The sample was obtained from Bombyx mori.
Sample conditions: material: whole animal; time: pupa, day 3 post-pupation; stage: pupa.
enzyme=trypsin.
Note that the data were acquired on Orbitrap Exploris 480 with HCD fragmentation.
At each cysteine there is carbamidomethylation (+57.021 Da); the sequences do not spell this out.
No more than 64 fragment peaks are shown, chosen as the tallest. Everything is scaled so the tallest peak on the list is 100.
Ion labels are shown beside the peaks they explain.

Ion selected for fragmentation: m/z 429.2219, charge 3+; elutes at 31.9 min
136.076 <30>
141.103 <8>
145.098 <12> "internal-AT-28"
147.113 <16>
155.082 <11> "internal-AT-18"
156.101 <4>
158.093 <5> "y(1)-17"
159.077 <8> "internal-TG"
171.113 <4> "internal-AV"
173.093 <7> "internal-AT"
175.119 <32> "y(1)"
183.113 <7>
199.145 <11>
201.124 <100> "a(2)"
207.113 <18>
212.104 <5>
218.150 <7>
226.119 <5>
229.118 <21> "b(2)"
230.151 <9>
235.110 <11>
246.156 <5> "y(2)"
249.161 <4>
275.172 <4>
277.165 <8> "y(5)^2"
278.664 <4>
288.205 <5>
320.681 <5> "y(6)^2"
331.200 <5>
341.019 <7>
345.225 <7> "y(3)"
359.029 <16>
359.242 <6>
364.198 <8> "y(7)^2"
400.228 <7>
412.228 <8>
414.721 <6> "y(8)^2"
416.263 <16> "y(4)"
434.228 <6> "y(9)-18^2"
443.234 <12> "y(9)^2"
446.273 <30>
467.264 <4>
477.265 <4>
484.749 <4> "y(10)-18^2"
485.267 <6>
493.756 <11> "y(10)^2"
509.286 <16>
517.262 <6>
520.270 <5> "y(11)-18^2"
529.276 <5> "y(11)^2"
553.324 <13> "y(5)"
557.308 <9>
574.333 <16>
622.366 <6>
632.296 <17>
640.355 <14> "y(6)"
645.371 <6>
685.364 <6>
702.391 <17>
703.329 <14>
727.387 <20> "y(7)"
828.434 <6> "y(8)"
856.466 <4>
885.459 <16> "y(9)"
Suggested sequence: DLATGTSSHAVAR
Probability correct: 99%
Mods: none | Calculated monoisotopic mass: 1284.6422 Da | Precursor mass error: +1.3 ppm | Explained intensity: 51% | Source protein: NADH-ubiquinone oxidoreductase 75 kDa subunit, mitochondrial (A0A8R2AP21) | Residues: 463-475 | Protein's organism: Bombyx mori | Measured neutral mass: 1284.644 Da